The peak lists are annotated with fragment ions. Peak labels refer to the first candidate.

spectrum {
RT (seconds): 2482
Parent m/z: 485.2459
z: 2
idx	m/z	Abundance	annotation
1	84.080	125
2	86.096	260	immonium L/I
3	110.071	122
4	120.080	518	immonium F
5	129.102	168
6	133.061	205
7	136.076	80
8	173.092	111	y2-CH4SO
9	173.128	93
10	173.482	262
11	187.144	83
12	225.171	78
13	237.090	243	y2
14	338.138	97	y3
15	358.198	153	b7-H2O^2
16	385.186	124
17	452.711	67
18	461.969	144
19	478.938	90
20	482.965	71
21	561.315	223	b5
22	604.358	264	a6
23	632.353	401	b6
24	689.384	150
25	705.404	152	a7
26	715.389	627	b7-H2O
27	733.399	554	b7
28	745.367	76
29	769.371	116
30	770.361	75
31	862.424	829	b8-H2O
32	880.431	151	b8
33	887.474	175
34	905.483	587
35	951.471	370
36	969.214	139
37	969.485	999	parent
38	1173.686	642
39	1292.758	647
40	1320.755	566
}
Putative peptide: RLFSGATM[+15.9949]A
How sure: 99%
Other contenders: nothing close
Formula: C41H68N12O13S | Calculated monoisotopic mass: 968.4750 Da | Precursor mass error: +2.4 ppm | Explained intensity: 52% | Protein: Mitochondrial dicarboxylate carrier (SLC25A10, Q9UBX3) | Protein positions: 159-167 | Organism: Homo sapiens

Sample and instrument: Source species: Homo sapiens. Sample conditions: run type: fraction series; strain: SK-N-MC expressing HLA-A*02:01; material: cells; health: Ewing sarcoma; treatment: untreated; extract: HLA class I peptides (bb7.2 immunoprecipitation); fraction: 9. There was no protease digestion in this experiment. Spectra from Orbitrap Fusion.